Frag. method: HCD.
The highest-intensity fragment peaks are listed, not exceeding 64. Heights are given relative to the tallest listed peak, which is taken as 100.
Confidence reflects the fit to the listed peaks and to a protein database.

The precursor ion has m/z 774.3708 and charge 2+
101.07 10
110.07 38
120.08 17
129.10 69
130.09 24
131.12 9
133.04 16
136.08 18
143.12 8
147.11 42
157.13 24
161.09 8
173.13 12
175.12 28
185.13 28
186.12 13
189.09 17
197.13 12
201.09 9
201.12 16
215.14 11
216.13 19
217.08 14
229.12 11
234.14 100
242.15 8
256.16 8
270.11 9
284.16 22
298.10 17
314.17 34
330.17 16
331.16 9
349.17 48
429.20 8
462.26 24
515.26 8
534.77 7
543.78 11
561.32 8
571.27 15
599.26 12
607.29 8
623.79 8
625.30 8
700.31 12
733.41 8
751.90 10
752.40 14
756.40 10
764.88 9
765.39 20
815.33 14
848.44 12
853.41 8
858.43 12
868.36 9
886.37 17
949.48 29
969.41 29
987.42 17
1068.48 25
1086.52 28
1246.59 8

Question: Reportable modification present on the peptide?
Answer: Yes, this peptide has carbamidomethylation on C4.

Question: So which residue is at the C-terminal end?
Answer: Lysine [K].

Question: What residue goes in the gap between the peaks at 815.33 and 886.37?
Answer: A difference of 71.04 is observed; it matches alanine (A), residue mass 71.04.

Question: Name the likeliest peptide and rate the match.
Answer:
#1 TSLC[Carbamidomethyl]HTDATVIDSK	confident, 99%

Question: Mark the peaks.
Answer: y1 at 147.11, y2 at 234.14, y3 at 349.17, y4 at 462.26, y5 at 561.32, y7 at 733.41, y8 at 848.44, y9 at 949.48, y10++ at 543.78, y11 at 1246.59, y11++ at 623.79, b2 at 189.09, b5 at 599.26, b6 at 700.31, b7 at 815.33, b8 at 886.37, b9 at 987.42, y1-H2O at 129.10, y1-NH3 at 130.09, y2-H2O at 216.13, y3-H2O at 331.16, y10-H2O++ at 534.77, b3-H2O at 284.16, b8-H2O at 868.36, b9-H2O at 969.41, b10-H2O at 1068.48, a2 at 161.09, a5 at 571.27, int(SL-CO) at 173.13, int(SL) at 201.12, int(TD) at 217.08, int(ID) at 229.12, int(C[Carbamidomethyl]H) at 298.10, imm. H at 110.07, imm. C(cam) at 133.04

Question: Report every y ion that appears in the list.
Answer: y1, y2, y3, y4, y5, y7, y8, y9, y10 and y11.